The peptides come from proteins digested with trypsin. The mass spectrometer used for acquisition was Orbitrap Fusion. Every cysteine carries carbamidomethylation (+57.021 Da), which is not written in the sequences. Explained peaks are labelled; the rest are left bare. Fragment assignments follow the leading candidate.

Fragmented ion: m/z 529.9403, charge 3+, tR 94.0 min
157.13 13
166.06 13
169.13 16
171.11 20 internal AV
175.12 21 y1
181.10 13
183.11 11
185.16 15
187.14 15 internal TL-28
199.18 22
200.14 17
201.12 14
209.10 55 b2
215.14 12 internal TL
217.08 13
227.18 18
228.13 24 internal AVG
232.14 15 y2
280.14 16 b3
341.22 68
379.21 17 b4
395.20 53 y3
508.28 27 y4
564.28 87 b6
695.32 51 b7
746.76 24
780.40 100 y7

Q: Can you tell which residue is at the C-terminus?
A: R, arginine.

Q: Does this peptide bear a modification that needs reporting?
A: Nope.

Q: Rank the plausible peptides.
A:
  AHAVGQMLGNTLYGR 0.99

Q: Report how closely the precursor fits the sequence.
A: Expected m/z 529.9402; deviation +0.2 ppm.